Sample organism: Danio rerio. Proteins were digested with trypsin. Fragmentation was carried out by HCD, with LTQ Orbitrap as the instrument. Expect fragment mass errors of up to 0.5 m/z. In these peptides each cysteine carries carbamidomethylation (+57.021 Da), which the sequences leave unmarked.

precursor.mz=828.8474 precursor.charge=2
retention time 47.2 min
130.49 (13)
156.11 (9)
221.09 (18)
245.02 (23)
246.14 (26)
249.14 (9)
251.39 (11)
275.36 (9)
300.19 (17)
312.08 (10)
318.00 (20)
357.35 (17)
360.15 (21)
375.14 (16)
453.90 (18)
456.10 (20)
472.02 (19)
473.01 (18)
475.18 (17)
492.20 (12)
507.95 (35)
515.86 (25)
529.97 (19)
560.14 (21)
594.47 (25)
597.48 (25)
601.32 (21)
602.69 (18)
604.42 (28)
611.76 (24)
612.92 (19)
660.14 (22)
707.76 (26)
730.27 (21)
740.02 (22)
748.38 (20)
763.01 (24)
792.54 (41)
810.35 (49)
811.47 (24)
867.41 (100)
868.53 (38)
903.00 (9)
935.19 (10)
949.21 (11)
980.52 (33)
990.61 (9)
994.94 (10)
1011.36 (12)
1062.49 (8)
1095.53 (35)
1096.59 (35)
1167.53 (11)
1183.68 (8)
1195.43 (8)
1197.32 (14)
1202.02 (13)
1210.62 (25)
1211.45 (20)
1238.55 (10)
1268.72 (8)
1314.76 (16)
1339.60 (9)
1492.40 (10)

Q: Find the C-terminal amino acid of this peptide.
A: Lysine, written K.

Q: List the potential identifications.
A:
- SDDEDDLGGYSQEVK (99%)

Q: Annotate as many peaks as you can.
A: 246.14 [y2] | 318.00 [b3] | 375.14 [y3] | 810.35 [y7] | 811.47 [y7 isotope] | 867.41 [y8] | 868.53 [y8 isotope] | 980.52 [y9] | 1095.53 [y10] | 1210.62 [y11] | 1211.45 [y11 isotope] | 1339.60 [y12]

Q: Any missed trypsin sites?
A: No missed sites.

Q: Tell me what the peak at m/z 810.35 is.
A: The m/z 810.35 peak is y7, meaning the last 7 residues (GYSQEVK), charge 1+.

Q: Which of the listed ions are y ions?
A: y2, y3, y7, y8, y9, y10, y11 and y12.